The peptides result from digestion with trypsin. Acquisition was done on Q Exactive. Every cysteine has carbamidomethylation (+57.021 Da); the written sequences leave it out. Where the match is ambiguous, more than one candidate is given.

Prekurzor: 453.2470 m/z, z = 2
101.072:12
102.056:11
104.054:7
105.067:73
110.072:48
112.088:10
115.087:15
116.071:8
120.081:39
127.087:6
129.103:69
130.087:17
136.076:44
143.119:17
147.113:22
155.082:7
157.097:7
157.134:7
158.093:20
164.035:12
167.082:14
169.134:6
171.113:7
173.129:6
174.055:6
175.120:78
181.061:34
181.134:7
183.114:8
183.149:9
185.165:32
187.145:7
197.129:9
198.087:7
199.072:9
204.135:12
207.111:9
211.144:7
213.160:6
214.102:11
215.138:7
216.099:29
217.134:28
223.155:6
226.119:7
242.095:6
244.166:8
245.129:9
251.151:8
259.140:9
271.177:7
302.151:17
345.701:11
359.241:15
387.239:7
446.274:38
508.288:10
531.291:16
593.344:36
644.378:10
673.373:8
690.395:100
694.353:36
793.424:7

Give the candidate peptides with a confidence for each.
SQPFGLTR
Confidence in the match: secure

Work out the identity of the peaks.
y1 at 175.120; y4 at 446.274; y5 at 593.344; y6 at 690.395; y6^2 at 345.701; b2 at 216.099; y1-17 at 158.093; y2-17 at 259.140; y6-17 at 673.373; b2-18 at 198.087; b2-17 at 199.072; internal PFG at 302.151; Imm-Q at 101.072; Imm-R-17 at 112.088; Imm-F at 120.081

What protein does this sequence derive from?
GYF domain-containing protein (NCU09657, Q7S266), residues 303 to 310.